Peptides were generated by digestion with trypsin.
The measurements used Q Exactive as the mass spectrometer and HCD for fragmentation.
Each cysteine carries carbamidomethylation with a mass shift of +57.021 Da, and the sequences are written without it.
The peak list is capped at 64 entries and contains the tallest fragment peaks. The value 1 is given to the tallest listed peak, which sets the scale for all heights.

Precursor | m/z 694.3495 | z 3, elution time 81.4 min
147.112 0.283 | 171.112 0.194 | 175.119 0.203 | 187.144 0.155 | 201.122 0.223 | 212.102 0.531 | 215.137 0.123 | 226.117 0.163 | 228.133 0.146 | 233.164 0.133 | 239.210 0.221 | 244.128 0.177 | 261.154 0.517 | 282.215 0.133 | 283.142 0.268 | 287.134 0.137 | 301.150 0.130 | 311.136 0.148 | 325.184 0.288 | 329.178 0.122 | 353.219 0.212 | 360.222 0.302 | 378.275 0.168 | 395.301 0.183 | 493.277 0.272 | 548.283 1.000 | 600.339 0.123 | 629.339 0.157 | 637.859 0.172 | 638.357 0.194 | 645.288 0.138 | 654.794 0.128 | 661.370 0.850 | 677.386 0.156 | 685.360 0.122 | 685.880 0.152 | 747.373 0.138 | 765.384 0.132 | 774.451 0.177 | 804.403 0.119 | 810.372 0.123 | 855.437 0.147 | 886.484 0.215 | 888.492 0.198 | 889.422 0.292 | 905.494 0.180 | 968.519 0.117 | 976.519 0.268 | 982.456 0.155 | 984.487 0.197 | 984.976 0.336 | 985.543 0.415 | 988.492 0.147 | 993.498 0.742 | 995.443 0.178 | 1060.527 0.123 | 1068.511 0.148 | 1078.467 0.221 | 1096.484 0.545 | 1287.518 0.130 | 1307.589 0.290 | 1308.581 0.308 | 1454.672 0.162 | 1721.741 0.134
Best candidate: IGQTVEHDDTPNILGMVNK
Assignment confidence: 99%
Modifications: none
Formula: C88H145N25O31S
Monoisotopic mass: 2080.0259 Da
Matched intensity: 51%
Bonds covered: 11 of 18
Residues the ladder does not order: I1-G2, Q3-H7, G15-M16
Matched peaks: y5 at 548.28, y6 at 661.37, b10 at 1096.48, int(PN) at 212.10, y2 at 261.15, y9 at 985.54, y3 at 360.22, b12 at 1307.59, int(PNI) at 325.18, y1 at 147.11, y9^2 at 493.28, int(TV) at 201.12, b10-H2O at 1078.47, y8 at 888.49, b2 at 171.11, b9 at 995.44, y2-NH3 at 244.13, y7 at 774.45, int(NI) at 228.13, b12-H2O^2 at 645.29, b7-H2O at 747.37, int(GQT) at 287.13, b7 at 765.38, int(QTV) at 329.18, y9-NH3 at 968.52